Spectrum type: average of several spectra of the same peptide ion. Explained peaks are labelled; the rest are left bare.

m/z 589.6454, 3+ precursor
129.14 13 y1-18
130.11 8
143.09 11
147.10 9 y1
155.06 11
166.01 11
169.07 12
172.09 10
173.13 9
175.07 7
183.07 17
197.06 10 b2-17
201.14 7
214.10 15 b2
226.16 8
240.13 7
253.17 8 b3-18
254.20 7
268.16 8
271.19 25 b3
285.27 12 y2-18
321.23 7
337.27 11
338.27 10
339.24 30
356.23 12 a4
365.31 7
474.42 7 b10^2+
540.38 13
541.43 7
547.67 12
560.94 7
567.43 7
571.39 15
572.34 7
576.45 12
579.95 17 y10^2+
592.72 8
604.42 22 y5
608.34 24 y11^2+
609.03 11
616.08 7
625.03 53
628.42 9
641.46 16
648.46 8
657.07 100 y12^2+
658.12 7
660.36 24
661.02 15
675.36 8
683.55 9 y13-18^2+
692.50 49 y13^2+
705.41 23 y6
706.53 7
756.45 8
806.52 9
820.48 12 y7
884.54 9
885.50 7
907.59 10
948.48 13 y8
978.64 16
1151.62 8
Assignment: VNGIAPGPIQDTPGM[Oxidation]RK
Posterior probability: 99%
Modifications: oxidation on M15
Chemical formula: C75H127N23O24S
Calculated monoisotopic mass: 1765.9145 Da
Share of listed intensity explained: 42%
Bonds covered: 11 of 16
Order not shown by the fragments: V1-N2, P8-I9, P13-R16

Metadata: Species: Zea mays. For these spectra the fragmentation method was HCD. MS2 resolution: low (0.5 m/z tolerance).